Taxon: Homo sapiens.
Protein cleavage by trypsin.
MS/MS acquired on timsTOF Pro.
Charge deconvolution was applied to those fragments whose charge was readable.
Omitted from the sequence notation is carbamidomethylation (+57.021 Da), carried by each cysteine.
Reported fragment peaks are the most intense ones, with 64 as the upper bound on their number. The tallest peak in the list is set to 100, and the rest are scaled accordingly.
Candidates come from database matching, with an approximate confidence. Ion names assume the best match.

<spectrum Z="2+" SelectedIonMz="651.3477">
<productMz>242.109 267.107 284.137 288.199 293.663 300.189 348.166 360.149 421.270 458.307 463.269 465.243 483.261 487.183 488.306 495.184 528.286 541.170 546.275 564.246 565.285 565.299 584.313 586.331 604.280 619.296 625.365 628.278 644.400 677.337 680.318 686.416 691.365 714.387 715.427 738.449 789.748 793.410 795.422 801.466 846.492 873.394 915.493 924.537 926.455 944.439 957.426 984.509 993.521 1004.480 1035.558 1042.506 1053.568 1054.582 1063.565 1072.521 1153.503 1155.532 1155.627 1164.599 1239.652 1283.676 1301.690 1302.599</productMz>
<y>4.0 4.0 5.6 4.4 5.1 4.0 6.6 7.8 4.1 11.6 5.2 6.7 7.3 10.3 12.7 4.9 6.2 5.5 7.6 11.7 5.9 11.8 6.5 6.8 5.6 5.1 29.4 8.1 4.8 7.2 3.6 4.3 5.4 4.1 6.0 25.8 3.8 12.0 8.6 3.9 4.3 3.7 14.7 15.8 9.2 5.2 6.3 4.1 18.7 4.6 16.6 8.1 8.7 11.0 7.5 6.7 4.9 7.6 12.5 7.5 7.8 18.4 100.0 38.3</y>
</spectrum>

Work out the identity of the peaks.
488.306 y4 | 625.365 y5 +H | 738.449 y6 +L | 924.537 y7 +W | 1053.568 y8 +E | 564.246 b4 | 677.337 b5 +L | 1042.506 b8 +HEV | 1035.558 y8-H2O | 360.149 b3-H2O | 1301.690 precursor

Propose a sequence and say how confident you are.
* FTEWLHEVLK, confident

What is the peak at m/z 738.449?
The ion y6 accounts for m/z 738.449: the last 6 residues (LHEVLK), charge 1+.

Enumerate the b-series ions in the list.
b4, b5 and b8.

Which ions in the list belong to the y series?
y4, y5, y6, y7 and y8.

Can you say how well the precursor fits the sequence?
m/z (calc) = 651.3481; error = -0.6 ppm.